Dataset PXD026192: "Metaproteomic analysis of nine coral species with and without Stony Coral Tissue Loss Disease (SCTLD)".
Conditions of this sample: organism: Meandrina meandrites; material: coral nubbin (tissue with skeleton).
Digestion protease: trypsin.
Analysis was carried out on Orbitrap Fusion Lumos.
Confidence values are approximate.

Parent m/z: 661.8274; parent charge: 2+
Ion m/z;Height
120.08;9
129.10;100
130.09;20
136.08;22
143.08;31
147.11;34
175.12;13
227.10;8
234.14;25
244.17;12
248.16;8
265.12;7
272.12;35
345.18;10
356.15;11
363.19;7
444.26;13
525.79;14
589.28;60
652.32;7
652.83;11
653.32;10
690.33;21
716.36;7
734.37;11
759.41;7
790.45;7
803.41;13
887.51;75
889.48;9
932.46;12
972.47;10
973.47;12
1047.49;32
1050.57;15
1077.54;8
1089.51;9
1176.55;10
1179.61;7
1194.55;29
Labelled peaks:
m/z 120.08: imm F
m/z 129.10: y1-H2O
m/z 130.09: y1-NH3
m/z 147.11: y1
m/z 227.10: internal PE
m/z 234.14: y2
m/z 345.18: y3-H2O
m/z 356.15: internal PEE
m/z 363.19: y3
m/z 589.28: y5
m/z 652.83: precursor-H2O²⁺
m/z 653.32: precursor-NH3²⁺
m/z 690.33: y6
m/z 716.36: b6-H2O
m/z 734.37: b6
m/z 803.41: y7
m/z 932.46: y8
m/z 1047.49: y9
m/z 1089.51: b9
m/z 1176.55: b10
m/z 1194.55: y10
Peptide: KFDELTPEESK [very high]
Calculated monoisotopic mass: 1321.6402 Da | Bonds covered: 9 of 10 | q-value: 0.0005 | Precursor neutral mass: 1321.640 Da | Order taken from the database: P7-E8